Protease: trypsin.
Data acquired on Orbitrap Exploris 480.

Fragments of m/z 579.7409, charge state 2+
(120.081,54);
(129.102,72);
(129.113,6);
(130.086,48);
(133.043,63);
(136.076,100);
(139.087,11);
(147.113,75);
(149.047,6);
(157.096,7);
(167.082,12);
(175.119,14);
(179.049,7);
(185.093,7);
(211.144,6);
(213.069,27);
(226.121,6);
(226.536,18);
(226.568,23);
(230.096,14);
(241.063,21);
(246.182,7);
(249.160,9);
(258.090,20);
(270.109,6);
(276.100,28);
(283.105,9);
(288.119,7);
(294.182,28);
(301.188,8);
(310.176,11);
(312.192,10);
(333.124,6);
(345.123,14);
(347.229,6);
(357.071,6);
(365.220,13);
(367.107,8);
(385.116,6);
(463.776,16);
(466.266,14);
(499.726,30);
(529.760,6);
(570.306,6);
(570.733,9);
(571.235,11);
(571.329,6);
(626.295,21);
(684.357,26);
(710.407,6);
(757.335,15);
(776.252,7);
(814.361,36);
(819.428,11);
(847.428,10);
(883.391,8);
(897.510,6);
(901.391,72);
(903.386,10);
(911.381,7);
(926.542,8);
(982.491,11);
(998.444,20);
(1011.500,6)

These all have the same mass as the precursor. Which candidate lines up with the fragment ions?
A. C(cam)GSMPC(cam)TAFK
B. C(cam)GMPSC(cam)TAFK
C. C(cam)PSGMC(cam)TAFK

C, i.e. C(cam)PSGMC(cam)TAFK.

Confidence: 99%
Peak labels: imm. F at 120.08, y1-18 at 129.10, y1-17 at 130.09, a1 at 133.04, y1 at 147.11, internal-PS-28 at 157.10, internal-PS-18 at 167.08, internal-PS at 185.09, a2 at 230.10, b2 at 258.09, internal-SGM at 276.10, y2 at 294.18, internal-C(cam)TA at 333.12, b3 at 345.12, y3 at 365.22, y4 at 466.27, y9(2+) at 499.73, precursor-18(2+) at 570.73, precursor-18(2+) M+1 at 571.24, y5 at 626.30, y6 at 757.34, b7-18 at 776.25, y7 at 814.36, y8 at 901.39, y9 at 998.44